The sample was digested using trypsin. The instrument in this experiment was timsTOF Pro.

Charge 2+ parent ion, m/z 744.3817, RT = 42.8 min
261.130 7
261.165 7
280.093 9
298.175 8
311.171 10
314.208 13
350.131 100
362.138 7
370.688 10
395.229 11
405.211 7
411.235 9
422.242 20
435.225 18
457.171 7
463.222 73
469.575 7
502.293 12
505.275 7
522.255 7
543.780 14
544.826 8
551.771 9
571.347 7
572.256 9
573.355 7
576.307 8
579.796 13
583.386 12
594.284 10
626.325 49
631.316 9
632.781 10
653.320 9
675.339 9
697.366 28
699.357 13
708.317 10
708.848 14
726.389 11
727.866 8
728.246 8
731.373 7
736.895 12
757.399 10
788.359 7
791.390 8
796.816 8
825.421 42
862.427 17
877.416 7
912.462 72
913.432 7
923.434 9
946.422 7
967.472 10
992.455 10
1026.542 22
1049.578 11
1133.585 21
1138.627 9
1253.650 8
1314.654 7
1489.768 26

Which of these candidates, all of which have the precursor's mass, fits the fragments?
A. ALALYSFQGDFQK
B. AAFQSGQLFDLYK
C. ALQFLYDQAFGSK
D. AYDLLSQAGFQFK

Select D (AYDLLSQAGFQFK). The counts of b and y ions that match are 3 for A, 1 for B, 1 for C and 13 for D.

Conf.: 99%
Explained peaks:
  314.21 int(LLS)
  350.13 b3
  405.21 y3-NH3
  422.24 y3
  435.23 a4
  463.22 b4
  576.31 b5
  626.33 y5
  697.37 y6
  708.85 y12 2+
  791.39 b7
  825.42 y7
  862.43 b8
  912.46 y8
  1138.63 y10
  1253.65 y11